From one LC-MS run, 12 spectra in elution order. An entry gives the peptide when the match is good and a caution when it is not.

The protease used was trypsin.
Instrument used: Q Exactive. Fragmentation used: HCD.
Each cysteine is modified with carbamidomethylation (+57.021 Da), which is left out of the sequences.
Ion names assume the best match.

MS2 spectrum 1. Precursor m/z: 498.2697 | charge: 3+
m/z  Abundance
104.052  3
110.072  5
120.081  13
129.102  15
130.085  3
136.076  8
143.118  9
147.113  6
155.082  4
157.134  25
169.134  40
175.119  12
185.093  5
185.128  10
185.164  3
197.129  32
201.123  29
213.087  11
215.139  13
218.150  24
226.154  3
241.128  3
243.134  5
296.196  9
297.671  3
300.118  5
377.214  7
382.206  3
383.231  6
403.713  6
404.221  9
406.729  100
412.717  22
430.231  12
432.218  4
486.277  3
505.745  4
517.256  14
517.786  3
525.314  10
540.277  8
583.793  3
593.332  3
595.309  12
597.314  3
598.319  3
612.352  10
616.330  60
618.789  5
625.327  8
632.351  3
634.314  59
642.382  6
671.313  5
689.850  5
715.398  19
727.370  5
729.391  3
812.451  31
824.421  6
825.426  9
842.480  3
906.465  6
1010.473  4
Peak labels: 616.330 y11-H2O++; 215.139 a2; 175.119 y1; 404.221 y4; 625.327 y11++; 906.465 y8; 243.134 b2; 689.850 y12++; 593.332 y11-CH4SO++; 104.052 M immonium; 517.786 y9++
Candidates, best first: {"LENTKLEM[Oxidation]LGTAR picked at isotope +1": "99%"}
Share of listed intensity explained: 16%
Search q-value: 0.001
Order not shown by the fragments: N3-T4, L6-L9, G10-A12

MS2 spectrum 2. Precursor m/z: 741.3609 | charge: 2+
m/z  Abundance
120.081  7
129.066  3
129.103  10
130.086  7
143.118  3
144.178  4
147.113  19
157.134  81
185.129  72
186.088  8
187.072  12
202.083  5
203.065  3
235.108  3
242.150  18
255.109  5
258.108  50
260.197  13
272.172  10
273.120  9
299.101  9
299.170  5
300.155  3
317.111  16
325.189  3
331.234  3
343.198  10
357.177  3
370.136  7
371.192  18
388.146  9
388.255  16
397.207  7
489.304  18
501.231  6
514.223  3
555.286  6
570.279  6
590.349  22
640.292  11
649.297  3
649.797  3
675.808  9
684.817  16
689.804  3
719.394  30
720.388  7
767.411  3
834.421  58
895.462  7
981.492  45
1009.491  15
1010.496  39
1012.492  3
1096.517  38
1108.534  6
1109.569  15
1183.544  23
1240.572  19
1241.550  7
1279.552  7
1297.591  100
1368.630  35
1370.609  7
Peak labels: no ion series assigned
Candidates, best first: unidentified

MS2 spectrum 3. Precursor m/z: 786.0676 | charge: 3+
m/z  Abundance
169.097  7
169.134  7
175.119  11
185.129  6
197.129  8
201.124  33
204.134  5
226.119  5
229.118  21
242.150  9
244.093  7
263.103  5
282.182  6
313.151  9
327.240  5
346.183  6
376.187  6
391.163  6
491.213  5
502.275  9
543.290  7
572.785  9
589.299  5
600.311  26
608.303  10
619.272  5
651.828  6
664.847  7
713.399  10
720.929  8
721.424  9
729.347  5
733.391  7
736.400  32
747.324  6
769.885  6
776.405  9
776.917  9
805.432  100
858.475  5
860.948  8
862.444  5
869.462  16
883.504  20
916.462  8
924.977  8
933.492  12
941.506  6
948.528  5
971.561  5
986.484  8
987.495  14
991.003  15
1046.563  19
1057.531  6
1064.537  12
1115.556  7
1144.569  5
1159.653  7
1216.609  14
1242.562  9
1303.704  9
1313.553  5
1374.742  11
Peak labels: 805.432 y15++; 201.124 a2; 229.118 b2; 869.462 y16++; 991.003 y18++; 933.492 y17++; 1064.537 y19++; 175.119 y1; 608.303 y11++; 572.785 y10++; 924.977 y17-NH3++; 860.948 y16-NH3++; 664.847 y12++; 244.093 int(DQ); 169.097 int(PA); 391.163 int(FDQ); 376.187 b3; 282.182 int(PAL); 185.129 int(AL); 747.324 b6; 226.119 int(QP); 1144.569 y10; 263.103 int(FD); 491.213 b4; 619.272 b5
Candidates, best first: {"DLFDQQPALIAP[Oxidation]GGNAYTHRR": "35%"}

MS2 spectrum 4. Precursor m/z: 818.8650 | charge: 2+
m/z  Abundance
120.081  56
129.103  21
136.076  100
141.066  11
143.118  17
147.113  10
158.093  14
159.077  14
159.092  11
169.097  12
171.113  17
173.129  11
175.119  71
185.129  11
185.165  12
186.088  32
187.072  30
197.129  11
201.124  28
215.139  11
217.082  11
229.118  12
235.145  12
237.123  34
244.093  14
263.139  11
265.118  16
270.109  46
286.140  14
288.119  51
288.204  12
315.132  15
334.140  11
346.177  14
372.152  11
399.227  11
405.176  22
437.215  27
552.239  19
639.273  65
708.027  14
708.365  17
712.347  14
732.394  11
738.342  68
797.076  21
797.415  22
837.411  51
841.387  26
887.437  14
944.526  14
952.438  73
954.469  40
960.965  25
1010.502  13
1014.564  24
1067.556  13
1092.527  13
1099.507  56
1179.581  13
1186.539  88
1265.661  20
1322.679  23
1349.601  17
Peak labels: no ion series assigned
Candidates, best first: unknown

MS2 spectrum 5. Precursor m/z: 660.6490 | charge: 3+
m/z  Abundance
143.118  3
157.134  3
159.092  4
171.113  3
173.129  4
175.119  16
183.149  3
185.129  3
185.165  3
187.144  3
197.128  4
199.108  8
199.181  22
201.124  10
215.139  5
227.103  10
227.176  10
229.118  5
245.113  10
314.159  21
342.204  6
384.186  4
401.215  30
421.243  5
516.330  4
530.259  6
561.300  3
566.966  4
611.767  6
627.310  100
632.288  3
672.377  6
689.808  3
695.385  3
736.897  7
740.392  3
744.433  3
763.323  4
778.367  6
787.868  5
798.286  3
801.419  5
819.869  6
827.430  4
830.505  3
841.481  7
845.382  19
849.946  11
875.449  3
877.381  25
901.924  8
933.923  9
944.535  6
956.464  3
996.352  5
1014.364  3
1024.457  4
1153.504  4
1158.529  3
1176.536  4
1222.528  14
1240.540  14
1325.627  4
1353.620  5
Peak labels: 627.310 y5; 401.215 y3; 877.381 y15++; 199.181 a2; 314.159 y5++; 845.382 y15-CH4SO++; 175.119 y1; 1222.528 b11-H2O; 1240.540 b11; 201.124 int(SI); 227.103 int(PE); 227.176 b2; 933.923 y16++; 199.108 int(PE-CO); 901.924 y16-CH4SO++; 342.204 b3; 819.869 y14++; 530.259 y4; 229.118 int(LD); 787.868 y14-CH4SO++; 1353.620 b12; 1153.504 b10; 763.323 y13++; 1176.536 b11-CH4SO; 384.186 y3-NH3; 827.430 y7; 1325.627 a12; 173.129 int(SI-CO); 1024.457 b9; 689.808 y12++; 956.464 y8; 171.113 int(AV); 143.118 int(AV-CO); 740.392 y6; 632.288 y11++
Candidates, best first: {"ILDLM[Oxidation]DAVDESIPEPER + a sodium ion in place of a proton (+21.982 Da) (site open)": "90%"}

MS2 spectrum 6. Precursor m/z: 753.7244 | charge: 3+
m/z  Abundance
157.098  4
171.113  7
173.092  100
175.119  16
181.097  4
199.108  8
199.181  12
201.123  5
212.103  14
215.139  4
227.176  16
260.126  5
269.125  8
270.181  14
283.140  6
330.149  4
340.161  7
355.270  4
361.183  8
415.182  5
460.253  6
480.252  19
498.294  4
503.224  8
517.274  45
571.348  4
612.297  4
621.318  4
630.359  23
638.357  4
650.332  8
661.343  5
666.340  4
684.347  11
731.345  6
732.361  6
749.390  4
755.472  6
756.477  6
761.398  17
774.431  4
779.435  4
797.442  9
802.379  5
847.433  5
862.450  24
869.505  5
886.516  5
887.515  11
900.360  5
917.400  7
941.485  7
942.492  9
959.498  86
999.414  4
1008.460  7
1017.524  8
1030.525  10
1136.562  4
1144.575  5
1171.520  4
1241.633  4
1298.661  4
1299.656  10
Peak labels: 959.498 y9; 517.274 y5; 862.450 y8; 630.359 y6; 480.252 y9++; 761.398 y7; 175.119 y1; 227.176 int(LL); 270.181 b3; 212.103 int(PN); 199.181 int(LL-CO); 684.347 b7; 1299.656 b13; 1030.525 y10; 797.442 b8; 942.492 b9-H2O; 199.108 int(PT); 361.183 y3; 1017.524 b10; 269.125 int(GPN); 171.113 int(GL); 941.485 y9-H2O; 340.161 int(GPNA); 283.140 int(PNA); 460.253 y4; 415.182 int(LDAD); 1144.575 y11; 498.294 b5; 621.318 y12++; 779.435 b8-H2O; 157.098 b2; 181.097 y3++; 1298.661 y13; 666.340 b7-H2O; 330.149 int(PTM); 1241.633 y12
Candidates, best first: {"VGLLDADIYGPNAPTMLGVADR picked at isotope +1": "99%"}
Share of listed intensity explained: 64%
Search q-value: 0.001
Order not shown by the fragments: V1-G2, L4-D5, A6-D7, A20-D21

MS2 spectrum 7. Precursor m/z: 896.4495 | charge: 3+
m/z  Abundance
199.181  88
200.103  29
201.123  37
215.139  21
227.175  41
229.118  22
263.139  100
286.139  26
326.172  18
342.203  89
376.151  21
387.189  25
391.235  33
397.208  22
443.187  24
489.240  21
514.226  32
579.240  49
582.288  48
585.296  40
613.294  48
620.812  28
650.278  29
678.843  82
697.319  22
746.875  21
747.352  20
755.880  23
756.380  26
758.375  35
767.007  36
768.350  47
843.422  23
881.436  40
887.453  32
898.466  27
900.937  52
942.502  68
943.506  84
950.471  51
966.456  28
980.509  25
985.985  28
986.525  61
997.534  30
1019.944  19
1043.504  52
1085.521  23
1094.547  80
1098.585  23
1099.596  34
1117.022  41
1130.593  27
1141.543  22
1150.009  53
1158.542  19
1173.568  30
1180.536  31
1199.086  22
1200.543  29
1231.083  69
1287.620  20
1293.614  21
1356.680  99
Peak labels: 263.139 y2; 1356.680 y11; 342.203 b3; 199.181 a2; 678.843 y11++; 1231.083 y21++; 1043.504 y18++; 900.937 y15++; 950.471 y16++; 227.175 b2; 1117.022 y19++; 201.123 int(SI); 391.235 y3; 887.453 b8; 1173.568 y20++; 1200.543 b11-H2O; 985.985 y17++; 1130.593 y9; 286.139 int(DAV); 843.422 y14++; 229.118 int(LD); 376.151 int(DLM[Oxidation]); 489.240 y4-NH3; 1287.620 y22++
Candidates, best first: {"ILDLM[Oxidation]DAVDESIPEPEREIDKPF": "99%"}
Share of listed intensity explained: 45%
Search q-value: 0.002
Cleavage: one end was not made by the enzyme
Order not shown by the fragments: E10-I12, P13-E14, P15-D20, P22-F23

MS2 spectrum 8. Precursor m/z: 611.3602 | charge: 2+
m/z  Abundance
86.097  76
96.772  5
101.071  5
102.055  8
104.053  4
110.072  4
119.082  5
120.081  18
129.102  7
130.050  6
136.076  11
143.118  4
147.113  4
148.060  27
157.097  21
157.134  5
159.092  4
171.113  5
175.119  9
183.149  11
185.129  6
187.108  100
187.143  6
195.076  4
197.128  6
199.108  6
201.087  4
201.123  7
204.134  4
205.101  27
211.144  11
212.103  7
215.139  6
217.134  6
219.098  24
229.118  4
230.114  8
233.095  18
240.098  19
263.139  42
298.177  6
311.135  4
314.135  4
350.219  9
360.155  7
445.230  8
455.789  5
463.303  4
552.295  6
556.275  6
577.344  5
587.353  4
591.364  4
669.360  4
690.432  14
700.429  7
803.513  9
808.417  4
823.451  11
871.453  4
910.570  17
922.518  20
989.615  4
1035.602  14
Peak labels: 187.108 y2; 86.097 L/I immonium; 205.101 a2; 922.518 b8; 233.095 b2; 1035.602 b9; 823.451 b7; 350.219 int(LHV); 556.275 b5-NH3; 110.072 H immonium; 463.303 int(LLHV); 104.053 M immonium; 669.360 b6-NH3; 989.615 y9
Candidates, best first: {"TMLNLLHVLPA": "30%"}

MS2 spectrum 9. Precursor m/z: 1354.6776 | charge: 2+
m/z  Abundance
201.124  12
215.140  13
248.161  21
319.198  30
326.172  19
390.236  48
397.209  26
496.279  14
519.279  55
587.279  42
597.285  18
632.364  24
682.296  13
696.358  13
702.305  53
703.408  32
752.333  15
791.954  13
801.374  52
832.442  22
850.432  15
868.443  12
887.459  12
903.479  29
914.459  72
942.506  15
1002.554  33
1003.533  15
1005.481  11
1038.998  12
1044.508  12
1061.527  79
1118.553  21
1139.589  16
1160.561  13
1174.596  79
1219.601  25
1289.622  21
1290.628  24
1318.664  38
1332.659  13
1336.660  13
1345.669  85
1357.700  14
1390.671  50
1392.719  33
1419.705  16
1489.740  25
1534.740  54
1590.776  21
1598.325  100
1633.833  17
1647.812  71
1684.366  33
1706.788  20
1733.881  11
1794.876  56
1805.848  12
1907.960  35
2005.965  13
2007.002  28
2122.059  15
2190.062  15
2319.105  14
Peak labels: 1345.669 parent-H2O++; 1061.527 b10; 1174.596 y12; 914.459 b9; 1647.812 y17; 1794.876 y18; 519.279 y5; 1534.740 b15; 702.305 b7; 801.374 b8; 1390.671 y14; 390.236 y4; 587.279 b6; 1318.664 b13; 1907.960 y19; 1002.554 y10; 319.198 y3; 903.479 y9; 1219.601 b12; 1489.740 y15; 1290.628 y26++; 632.364 y6; 832.442 y8; 1118.553 b11; 248.161 y2; 1289.622 y13; 1590.776 y16; 1706.788 b17; 1419.705 b14; 2122.059 y21; 2190.062 b22; 2319.105 b23; 1805.848 b18; 201.124 int(TV); 1038.998 b21++; 1044.508 b10-NH3
Candidates, best first: {"KQTGGDDVLFGTVTN[Deamidated]GDVAEAIEAATK": "99%"}
Share of listed intensity explained: 70%
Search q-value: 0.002
Order not shown by the fragments: Q2-D6, G16-D17, E20-A21, T26-K27

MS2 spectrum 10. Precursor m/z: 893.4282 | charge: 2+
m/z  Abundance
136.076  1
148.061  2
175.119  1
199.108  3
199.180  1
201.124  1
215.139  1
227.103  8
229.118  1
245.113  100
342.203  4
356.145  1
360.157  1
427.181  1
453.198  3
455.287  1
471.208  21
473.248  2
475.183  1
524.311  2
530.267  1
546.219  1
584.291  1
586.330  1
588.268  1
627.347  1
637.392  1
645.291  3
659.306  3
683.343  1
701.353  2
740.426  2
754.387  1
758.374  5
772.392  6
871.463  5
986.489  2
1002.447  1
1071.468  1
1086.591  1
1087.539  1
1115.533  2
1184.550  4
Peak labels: 245.113 y2; 471.208 y4; 227.103 y2-H2O; 772.392 b7; 871.463 b8; 342.203 b3; 1184.550 b11-H2O; 453.198 y4-H2O; 148.061 y1; 986.489 b9; 701.353 b6; 1115.533 b10; 586.330 b5; 356.145 y3-H2O; 455.287 b4; 201.124 int(SI); 584.291 y5; 229.118 int(LD); 199.180 a2; 360.157 int(DLM); 754.387 b7-H2O; 1087.539 a10; 683.343 b6-H2O; 475.183 int(DLMD)
Candidates, best first: {"ILDLMDAVDESIPEPE": "99%"}
Share of listed intensity explained: 84%
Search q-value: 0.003
Cleavage: one end was not made by the enzyme
Order not shown by the fragments: I1-D3, P13-E14

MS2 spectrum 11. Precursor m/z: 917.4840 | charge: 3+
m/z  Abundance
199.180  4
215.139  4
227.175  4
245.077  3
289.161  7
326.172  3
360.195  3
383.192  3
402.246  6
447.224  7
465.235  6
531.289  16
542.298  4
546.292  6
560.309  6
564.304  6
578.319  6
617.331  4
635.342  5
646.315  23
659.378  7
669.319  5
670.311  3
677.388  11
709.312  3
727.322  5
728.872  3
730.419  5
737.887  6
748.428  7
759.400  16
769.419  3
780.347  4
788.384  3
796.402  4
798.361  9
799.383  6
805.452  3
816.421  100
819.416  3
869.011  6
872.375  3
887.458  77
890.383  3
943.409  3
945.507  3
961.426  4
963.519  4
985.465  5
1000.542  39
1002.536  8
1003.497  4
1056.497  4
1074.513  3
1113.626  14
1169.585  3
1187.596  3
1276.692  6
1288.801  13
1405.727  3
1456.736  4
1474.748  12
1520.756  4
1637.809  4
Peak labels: 816.421 y7; 887.458 y8; 1000.542 y9; 646.315 y5; 759.400 y6; 531.289 y4; 1113.626 y10; 1474.748 b15; 677.388 b6; 289.161 y2; 659.378 b6-H2O; 447.224 b4-H2O; 748.428 b7; 560.309 b5-H2O; 578.319 b5; 402.246 y3; 465.235 b4; 1276.692 y11; 730.419 b7-H2O; 1637.809 b16; 1520.756 y13; 963.519 b10; 227.175 int(LI); 215.139 b2; 199.180 int(LI-CO); 1456.736 b15-H2O; 805.452 b8; 1405.727 y12; 245.077 int(DE); 383.192 int(GPLD); 945.507 b10-H2O; 360.195 b3-H2O; 326.172 int(PLD)
Candidates, best first: {"ITYSLVAGGTGPLDEYLIAGLDEINR": "99%"}
Share of listed intensity explained: 75%
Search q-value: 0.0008
Cleavage: one end was not made by the enzyme
Order not shown by the fragments: I1-T2, Y3-S4, G9-T10, G11-L13, N25-R26

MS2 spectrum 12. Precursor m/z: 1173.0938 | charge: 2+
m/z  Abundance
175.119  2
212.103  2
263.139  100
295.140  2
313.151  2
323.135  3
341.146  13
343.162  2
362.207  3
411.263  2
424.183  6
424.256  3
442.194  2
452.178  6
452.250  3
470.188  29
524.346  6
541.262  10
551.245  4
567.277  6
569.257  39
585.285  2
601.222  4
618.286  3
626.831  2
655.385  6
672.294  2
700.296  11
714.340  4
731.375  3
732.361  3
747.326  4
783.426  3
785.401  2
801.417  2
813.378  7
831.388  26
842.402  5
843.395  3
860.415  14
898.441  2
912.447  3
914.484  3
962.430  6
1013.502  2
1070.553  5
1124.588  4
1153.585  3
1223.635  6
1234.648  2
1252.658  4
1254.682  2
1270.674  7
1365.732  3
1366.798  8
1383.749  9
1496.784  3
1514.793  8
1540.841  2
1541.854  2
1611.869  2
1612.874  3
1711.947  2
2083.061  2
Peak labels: 263.139 y2; 569.257 int(PGGEEV); 470.188 int(PGGEE); 831.388 y8; 860.415 b8; 341.146 int(PGGE); 1383.749 b13; 1514.793 b14; 1270.674 b12; 813.378 y8-H2O; 567.277 b6-H2O; 655.385 int(PITVLM); 524.346 int(PITVL); 962.430 y9; 1070.553 b10; 842.402 b8-H2O; 1252.658 b12-H2O; 714.340 b7-H2O; 843.395 b8-NH3; 732.361 b7; 362.207 y3; 1496.784 b14-H2O; 1365.732 b13-H2O; 1153.585 b11-H2O; 452.250 b5-H2O; 212.103 int(PGG); 585.285 b6; 2083.061 b20; 411.263 int(PITV); 343.162 int(GGID)
Candidates, best first: {"ELGGIDFQPITVLMPGGEEVPF": "90%"}
Share of listed intensity explained: 73%
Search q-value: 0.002
Cleavage: one end was not made by the enzyme
Order not shown by the fragments: E1-D6, P9-I10, T11-V12, P15-E19, P21-F22